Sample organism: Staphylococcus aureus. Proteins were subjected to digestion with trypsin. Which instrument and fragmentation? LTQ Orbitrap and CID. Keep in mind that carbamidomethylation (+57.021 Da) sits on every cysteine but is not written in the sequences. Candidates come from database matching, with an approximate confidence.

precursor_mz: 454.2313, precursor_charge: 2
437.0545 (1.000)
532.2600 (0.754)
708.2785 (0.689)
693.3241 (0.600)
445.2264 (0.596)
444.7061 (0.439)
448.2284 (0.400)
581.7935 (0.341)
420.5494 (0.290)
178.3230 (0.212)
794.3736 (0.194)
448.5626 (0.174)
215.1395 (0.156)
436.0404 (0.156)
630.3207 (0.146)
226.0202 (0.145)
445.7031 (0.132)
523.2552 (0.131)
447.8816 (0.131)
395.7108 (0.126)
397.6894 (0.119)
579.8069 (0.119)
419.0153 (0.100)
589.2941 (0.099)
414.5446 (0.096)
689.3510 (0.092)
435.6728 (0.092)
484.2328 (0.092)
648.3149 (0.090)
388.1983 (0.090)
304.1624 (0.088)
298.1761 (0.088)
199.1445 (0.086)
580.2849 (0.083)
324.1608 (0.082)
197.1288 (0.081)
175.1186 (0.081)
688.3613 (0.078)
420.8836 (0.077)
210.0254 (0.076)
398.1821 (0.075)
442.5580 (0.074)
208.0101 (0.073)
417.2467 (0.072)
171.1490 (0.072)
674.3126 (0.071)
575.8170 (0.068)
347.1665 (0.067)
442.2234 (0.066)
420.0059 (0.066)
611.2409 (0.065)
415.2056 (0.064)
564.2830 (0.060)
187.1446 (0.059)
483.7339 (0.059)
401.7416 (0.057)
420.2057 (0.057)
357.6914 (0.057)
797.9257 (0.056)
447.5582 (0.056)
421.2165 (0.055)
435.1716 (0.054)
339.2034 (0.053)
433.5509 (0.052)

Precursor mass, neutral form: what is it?
Subtract 1.00728 from the m/z and multiply the result by 2: 906.448 Da.

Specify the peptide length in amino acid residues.
Residues: 7.

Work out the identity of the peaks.
175.1186 y1 +R, 304.1624 y2 +E, 417.2467 y3 +I, 564.2830 y4 +M(+15.99), 693.3241 y5 +E, 347.1665 y5++, 794.3736 y6 +T, 397.6894 y6++, 215.1395 b2 +IT, 197.1288 b2-H2O, 187.1446 a2, 445.2264 p-H2O++

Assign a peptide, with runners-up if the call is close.
ITEM(+15.99)IER
Estimated probability: 0.99

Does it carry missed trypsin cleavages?
No site was missed.

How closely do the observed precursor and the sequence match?
Error in ppm: 0.0 (calculated m/z 454.2313).

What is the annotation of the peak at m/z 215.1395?
The peak at m/z 215.1395 belongs to b2, i.e. the first 2 residues (IT), charge 1+.

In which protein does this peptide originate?
Bacilliredoxin SAV1514 (SAV1514, Q99TX9), residues 113 to 119.